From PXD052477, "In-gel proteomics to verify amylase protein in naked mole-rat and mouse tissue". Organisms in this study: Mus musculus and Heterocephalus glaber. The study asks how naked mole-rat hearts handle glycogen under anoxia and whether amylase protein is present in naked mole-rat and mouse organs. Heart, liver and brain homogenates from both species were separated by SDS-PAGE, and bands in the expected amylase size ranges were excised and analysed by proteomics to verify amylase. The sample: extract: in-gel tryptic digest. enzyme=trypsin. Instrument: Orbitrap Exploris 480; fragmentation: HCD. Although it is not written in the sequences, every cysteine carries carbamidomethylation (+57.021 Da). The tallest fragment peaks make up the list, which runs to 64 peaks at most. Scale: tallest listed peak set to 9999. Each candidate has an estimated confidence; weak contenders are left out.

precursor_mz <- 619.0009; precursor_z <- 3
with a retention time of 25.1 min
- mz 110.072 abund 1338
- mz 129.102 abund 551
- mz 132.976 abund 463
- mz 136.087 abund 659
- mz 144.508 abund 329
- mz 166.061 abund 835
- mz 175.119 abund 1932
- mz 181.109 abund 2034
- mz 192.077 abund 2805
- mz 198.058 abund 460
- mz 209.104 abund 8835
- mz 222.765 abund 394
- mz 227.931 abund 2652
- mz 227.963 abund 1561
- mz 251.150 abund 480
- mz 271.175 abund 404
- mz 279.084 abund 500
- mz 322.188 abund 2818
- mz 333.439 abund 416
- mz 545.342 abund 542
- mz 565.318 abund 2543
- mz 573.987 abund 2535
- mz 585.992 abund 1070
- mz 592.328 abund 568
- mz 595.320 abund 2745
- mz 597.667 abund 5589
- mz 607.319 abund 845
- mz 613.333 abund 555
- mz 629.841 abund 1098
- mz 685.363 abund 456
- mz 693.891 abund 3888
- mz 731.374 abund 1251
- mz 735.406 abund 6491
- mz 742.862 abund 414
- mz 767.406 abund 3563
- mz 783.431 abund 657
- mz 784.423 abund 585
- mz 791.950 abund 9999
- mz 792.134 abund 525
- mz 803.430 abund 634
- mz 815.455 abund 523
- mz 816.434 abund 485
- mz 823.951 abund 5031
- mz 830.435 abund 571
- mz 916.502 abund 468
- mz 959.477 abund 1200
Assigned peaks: 110.072 -> imm H | 175.119 -> y1 | 181.109 -> a2 | 209.104 -> b2 | 251.150 -> internal HL | 271.175 -> y2-NH3 | 322.188 -> b3 | 545.342 -> y5 | 565.318 -> y10²⁺ | 595.320 -> y15³⁺ | 597.667 -> precursor-CH4SO³⁺ | 629.841 -> y11²⁺ | 693.891 -> y12²⁺ | 735.406 -> y13-CH4SO²⁺ | 767.406 -> y13²⁺ | 791.950 -> y14-CH4SO²⁺ | 803.430 -> y7 | 823.951 -> y14²⁺
Putative peptide: AHLM(ox)KEGRLEESVALR
Estimated confidence: high
Modified residues: oxidation on M4; Calculated monoisotopic mass: 1853.9782 Da; Error: +1.5 ppm; Cleavages seen: 9 of 15; Neutral mass: 1853.981 Da; Residues whose order the peaks leave open: G7-L9, S12-L15